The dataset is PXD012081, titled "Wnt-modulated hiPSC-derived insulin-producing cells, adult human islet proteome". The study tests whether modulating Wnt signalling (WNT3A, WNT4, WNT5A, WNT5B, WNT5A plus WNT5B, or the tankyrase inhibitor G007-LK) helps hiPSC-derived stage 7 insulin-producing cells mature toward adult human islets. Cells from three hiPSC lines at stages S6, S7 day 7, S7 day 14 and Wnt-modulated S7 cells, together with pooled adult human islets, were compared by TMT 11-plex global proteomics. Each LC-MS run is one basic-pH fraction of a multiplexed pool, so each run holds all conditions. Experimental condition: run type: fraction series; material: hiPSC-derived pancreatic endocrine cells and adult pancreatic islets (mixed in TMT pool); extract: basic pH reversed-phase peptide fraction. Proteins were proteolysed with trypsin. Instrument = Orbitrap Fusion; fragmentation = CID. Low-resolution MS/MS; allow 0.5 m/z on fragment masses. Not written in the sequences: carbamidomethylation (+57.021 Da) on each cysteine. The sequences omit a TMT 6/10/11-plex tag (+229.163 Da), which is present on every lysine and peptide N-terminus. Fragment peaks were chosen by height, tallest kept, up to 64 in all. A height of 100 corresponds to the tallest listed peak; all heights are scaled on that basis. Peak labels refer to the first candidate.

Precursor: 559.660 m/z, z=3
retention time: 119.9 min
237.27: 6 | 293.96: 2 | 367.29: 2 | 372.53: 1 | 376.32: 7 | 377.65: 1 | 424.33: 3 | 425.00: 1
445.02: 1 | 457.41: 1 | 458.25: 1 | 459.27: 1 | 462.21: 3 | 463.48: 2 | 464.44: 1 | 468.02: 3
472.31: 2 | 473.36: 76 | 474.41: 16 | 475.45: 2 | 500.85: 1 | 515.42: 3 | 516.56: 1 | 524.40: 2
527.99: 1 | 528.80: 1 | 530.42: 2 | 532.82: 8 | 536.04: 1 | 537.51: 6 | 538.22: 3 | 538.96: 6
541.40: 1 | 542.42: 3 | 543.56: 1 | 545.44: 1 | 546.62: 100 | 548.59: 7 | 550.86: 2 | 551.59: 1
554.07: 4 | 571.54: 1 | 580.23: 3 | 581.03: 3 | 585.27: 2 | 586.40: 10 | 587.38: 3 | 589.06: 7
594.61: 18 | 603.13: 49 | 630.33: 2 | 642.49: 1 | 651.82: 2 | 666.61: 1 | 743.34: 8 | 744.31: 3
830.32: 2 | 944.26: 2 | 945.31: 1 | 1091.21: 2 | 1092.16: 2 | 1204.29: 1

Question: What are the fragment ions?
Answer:
376.32,y1 +K
473.36,y2 +P
237.27,y2²⁺
586.40,y3 +L
293.96,y3²⁺
424.33,y5²⁺ +NM[+15.9949]
468.02,y6²⁺ +S
630.33,b4
743.34,b5 +L
546.62,b8²⁺ +SNM[+15.9949]
603.13,b9²⁺ +L
515.42,y7-H2O²⁺
550.86,y8-H2O²⁺
537.51,b8-H2O²⁺
474.41,y2 iso1
587.38,y3 iso1
744.31,b5 iso1

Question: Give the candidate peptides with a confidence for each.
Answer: DLTALSNM[+15.9949]LPK (0.99)